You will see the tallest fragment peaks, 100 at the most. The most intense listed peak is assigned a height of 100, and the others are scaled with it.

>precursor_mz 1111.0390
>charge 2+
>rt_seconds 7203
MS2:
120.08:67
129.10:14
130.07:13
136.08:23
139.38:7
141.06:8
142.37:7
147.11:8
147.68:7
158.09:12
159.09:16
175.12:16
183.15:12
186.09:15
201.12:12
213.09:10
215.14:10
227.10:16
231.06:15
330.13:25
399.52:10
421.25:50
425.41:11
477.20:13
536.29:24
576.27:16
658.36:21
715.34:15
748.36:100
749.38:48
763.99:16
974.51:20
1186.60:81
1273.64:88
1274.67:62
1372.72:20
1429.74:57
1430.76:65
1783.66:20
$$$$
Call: N[+0.9840]DVFDSLGVSPDLLPDDFVR (prob. 0.98)
PTMs: deamidation on N1
Mass error: +2.2 ppm
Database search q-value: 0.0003
Residues the ladder does not order: N1-D2, D5-L7, P11-L14, P15-D16, F18-V19
Peaks accounted for: immonium F (120.08), y1-NH3 (158.09), y1 (175.12), internal SL (201.12), internal PD (213.09), b2 (231.06), b3 (330.13), y3 (421.25), b4 (477.20), y4 (536.29), y6 (748.36), y10 (1186.60), y11 (1273.64), y12 (1372.72), y13 (1429.74)

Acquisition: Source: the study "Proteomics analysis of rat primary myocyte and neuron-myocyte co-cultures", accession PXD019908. Species sampled: Rattus norvegicus. Proteolysis was carried out with trypsin. Spectra from Q Exactive.